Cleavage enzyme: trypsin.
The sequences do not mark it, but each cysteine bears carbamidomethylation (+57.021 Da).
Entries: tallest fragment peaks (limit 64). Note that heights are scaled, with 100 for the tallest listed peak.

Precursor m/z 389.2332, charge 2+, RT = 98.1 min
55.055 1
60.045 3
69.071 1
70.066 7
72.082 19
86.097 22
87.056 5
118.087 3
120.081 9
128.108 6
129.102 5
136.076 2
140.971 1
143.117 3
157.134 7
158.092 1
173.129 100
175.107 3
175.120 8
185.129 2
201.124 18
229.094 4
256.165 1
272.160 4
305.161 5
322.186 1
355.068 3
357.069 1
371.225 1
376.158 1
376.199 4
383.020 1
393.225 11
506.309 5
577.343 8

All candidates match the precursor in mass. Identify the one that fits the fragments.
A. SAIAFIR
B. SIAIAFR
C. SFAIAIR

B = SIAIAFR. b and y ions matched: 3 for A, 7 for B and 1 for C.

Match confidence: 99%
Identified fragments:
175.120  y1
322.186  y2
393.225  y3
506.309  y4
577.343  y5
201.124  b2
272.160  b3
158.092  y1-NH3
305.161  y2-NH3
376.199  y3-NH3
60.045  a1
173.129  a2
157.134  int. IA-CO
185.129  int. IA
256.165  int. AIA
86.097  immonium L/I
120.081  immonium F